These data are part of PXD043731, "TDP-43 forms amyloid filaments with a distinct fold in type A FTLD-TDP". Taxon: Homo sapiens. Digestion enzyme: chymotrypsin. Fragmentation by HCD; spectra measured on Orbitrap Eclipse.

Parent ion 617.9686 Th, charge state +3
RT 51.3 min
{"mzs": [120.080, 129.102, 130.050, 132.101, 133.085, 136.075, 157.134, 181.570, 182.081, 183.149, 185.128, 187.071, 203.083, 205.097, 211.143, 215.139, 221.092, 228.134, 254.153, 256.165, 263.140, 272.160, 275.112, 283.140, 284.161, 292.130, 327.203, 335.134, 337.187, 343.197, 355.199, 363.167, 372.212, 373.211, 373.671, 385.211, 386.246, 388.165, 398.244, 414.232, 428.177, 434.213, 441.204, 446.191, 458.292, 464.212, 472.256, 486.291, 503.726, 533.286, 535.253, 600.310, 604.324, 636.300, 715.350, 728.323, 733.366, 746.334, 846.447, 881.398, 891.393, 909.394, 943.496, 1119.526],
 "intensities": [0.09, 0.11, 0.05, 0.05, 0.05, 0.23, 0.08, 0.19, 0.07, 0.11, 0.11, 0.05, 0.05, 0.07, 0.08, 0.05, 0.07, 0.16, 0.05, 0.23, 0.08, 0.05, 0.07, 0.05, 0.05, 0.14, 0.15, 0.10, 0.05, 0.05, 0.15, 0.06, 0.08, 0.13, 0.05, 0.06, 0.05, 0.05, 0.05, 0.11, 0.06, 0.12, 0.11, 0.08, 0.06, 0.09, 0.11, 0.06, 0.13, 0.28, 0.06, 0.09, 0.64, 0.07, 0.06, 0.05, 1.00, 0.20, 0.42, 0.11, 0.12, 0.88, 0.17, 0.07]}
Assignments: 434.213: y3; 533.286: y4; 604.324: y5; 733.366: y6; 846.447: y7; 943.496: y8; 472.256: y8 2+; 446.191: b5; 746.334: b8; 373.671: b8 2+; 909.394: b9; 503.726: b10 2+; 1119.526: b11; 130.050: y1-NH3; 715.350: y6-H2O; 428.177: b5-H2O; 728.323: b8-H2O; 891.393: b9-H2O; 881.398: a9; 183.149: internal PL-CO; 187.071: internal GE; 211.143: internal PL; 464.212: internal KGDY; 136.075: imm. Y
Top candidate: SGETAKGDYPLEAVRMQ
Chance of being right: 99%
Modifications: none; Molecular formula: C78H126N22O28S; Calculated monoisotopic mass: 1850.8833 Da; Precursor error: +0.4 ppm; Matched intensity: 60%; Cleavage: one end was not made by the enzyme; Order not shown by the fragments: S1-A5, K6-D8, R15-Q17